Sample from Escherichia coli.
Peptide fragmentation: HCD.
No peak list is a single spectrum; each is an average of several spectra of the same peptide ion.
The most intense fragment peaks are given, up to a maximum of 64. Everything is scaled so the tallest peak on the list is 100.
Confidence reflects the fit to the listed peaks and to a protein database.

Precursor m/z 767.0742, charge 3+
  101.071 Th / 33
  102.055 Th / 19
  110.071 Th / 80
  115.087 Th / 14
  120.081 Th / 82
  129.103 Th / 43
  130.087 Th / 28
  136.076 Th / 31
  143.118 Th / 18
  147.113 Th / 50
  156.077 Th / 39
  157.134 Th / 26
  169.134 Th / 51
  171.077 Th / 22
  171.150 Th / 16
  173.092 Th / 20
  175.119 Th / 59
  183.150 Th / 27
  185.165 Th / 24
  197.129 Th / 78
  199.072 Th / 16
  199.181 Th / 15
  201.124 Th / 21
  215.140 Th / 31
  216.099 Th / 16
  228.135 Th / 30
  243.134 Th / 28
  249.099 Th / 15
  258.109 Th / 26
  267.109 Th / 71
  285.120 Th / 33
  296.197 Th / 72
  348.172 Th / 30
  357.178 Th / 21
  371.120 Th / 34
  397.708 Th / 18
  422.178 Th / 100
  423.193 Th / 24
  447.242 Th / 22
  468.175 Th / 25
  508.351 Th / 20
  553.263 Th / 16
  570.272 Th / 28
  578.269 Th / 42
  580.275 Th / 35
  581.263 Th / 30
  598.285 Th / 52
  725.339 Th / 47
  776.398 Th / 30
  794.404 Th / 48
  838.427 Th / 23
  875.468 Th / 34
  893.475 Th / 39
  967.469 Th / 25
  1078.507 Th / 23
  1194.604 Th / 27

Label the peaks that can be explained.
101.071 a1 | 102.055 E immonium | 110.071 H immonium | 120.081 F immonium | 156.077 y1 | 169.134 int(PV-28) | 197.129 int(PV) | 199.072 b2-17 | 215.140 int(EI-28) | 216.099 b2 | 228.135 int(VQ) | 243.134 int(EI) | 258.109 int(QE) | 267.109 y2-18 | 285.120 y2 | 296.197 int(PVV) | 357.178 int(VQE) | 371.120 b4-17 | 422.178 y3 | 468.175 b5-17 | 508.351 int(PVVIV) | 578.269 y5 | 580.275 b6-18 | 581.263 b6-17 | 598.285 b6 | 725.339 y6 | 776.398 b8-18 | 794.404 b8 | 838.427 y7 | 875.468 b9-18 | 893.475 b9 | 967.469 y8 | 1078.507 y9-17 | 1194.604 y10

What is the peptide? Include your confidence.
1) QSDGPLPVVIVVQEIFGVHEH, probability 0.99

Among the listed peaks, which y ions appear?
y1, y2, y3, y5, y6, y7, y8 and y10.

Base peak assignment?
The annotation at m/z 422.178 is y3, which stands for the last 3 residues (HEH), charge 1+.

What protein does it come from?
Putative carboxymethylenebutenolidase (ysgA, P56262), residues 51 to 71.